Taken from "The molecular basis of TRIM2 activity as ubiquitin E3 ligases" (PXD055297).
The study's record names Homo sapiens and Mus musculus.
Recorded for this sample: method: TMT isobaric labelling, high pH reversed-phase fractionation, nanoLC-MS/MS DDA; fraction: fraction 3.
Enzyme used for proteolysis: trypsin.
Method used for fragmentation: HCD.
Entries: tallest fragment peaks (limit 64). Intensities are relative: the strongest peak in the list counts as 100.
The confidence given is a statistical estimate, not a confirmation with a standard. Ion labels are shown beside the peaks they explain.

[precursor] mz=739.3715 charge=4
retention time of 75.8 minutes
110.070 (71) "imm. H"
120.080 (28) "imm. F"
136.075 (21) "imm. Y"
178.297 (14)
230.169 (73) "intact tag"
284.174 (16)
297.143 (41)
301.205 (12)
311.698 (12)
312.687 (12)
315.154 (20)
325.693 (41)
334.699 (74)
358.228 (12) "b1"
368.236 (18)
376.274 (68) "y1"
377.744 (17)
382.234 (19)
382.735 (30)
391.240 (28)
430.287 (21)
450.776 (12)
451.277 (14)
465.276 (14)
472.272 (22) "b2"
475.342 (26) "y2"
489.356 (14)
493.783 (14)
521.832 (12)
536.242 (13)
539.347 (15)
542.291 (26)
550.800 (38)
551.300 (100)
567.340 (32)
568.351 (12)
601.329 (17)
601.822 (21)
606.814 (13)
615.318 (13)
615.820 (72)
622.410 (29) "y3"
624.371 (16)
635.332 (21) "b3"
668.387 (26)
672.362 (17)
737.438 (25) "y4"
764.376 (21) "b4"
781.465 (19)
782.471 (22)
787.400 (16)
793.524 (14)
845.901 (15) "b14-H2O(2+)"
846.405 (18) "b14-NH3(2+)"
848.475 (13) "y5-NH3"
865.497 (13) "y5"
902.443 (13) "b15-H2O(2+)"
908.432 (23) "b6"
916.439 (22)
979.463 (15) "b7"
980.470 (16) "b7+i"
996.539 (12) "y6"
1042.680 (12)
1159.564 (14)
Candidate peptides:
1) [+229.1629]-QNYESGAASFHSLSLHMQDFVK[+229.1629] | 0.90
PTMs: a TMT 6/10/11-plex tag on the N-terminus and a TMT 6/10/11-plex tag on K22 | Elemental formula: C126[13C]8H202N32[15N]2O39S | Calculated mass: 2953.4798 Da | Precursor mass error: -7.8 ppm | Intensity explained: 36% | Protein match: Prenylcysteine oxidase 1-like (Pcyox1l, Q8C7K6) | Protein positions: 75-96 | Organism: Mus musculus | Observed mass: 2953.457 Da | Residues the ladder does not order: S5-G6, A8-H16